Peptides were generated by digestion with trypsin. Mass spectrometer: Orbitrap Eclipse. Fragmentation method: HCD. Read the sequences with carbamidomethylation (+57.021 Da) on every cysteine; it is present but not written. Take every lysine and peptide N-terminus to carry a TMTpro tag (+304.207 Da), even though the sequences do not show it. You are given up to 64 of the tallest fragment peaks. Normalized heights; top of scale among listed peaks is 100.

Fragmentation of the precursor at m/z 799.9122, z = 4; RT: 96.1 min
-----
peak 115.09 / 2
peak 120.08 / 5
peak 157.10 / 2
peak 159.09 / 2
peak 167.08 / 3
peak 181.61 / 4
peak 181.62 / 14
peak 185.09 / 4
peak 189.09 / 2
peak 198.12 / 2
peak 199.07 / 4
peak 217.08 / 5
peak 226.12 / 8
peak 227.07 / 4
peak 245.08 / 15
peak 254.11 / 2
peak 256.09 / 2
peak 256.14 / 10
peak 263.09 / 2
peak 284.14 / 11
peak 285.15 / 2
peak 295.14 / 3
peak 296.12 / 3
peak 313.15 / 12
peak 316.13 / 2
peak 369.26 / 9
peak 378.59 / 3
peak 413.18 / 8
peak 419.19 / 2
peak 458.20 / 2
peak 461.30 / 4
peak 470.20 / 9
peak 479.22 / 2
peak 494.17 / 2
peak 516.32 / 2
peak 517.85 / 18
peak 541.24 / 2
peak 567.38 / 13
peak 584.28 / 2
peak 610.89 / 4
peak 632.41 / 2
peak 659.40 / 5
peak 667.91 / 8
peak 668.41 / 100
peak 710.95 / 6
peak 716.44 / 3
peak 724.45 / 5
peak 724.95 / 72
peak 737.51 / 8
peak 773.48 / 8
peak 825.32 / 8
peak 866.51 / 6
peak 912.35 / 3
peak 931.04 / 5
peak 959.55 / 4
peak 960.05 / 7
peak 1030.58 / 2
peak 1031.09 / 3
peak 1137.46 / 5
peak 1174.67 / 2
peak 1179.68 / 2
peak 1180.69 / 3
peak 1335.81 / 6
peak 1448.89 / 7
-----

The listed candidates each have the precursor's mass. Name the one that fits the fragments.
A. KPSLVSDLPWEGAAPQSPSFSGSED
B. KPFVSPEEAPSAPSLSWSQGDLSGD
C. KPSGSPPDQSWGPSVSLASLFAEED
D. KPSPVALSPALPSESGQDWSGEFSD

A

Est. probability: 99%
Peak annotations: 668.41 b7++, 724.95 b8++, 517.85 b4++, 245.08 y2-H2O, 567.38 b5++, 313.15 int(PQS), 284.14 int(PW), 256.14 int(PW-CO), 369.26 b1++, 470.20 int(PWEG), 226.12 int(PQ), 413.18 int(PWE), 773.48 b9++, 737.51 b1, 825.32 y8, 1448.89 b8, 960.05 b12++ 13C, 1335.81 b7, 866.51 b10++, 659.40 b7-H2O++, 931.04 b11++, 217.08 int(SE), 1137.46 y11, 120.08 immonium F, 185.09 int(PS), 461.30 b3++, 959.55 b12++, 610.89 b6++, 199.07 int(SE-H2O), 167.08 int(PS-H2O), 1031.09 b14++ 13C, 295.14 int(PQS-H2O), 912.35 y9, 198.12 int(PQ-CO), 189.09 int(SE-CO), 263.09 y2, 159.09 immonium W, 419.19 int(SPSF), 157.10 int(PS-CO), 541.24 int(PWEGA), 494.17 y5, 316.13 int(WE), 1030.58 b14++